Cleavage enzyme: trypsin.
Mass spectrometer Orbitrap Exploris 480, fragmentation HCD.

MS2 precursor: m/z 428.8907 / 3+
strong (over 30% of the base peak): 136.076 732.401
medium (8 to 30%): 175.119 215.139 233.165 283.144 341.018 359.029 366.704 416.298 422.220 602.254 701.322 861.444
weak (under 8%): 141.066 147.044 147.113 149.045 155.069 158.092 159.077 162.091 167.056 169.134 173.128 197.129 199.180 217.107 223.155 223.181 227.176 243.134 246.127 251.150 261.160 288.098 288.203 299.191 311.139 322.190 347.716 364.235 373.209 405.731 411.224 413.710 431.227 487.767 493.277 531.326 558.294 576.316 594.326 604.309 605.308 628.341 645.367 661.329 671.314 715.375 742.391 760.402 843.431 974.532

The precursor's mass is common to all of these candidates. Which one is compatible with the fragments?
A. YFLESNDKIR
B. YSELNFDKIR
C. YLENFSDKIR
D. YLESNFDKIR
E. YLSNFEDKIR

A
A count of matched b and y ions gives 12 for A, 4 for B, 4 for C, 4 for D and 4 for E.

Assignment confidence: near certain
Ions assigned: immonium Y 136.08; y1-17 158.09; y1 175.12; internal LE-28 215.14; internal FL-28 233.17; internal LE 243.13; internal FL 261.16; a2 283.14; y2 288.20; b2 311.14; y6(2+) 366.70; y3 416.30; y7-18(2+) 422.22; y7(2+) 431.23; y8(2+) 487.77; y4 531.33; y5-17 628.34; y5 645.37; y6-17 715.38; y6 732.40; y7-18 843.43; y7 861.44; y8 974.53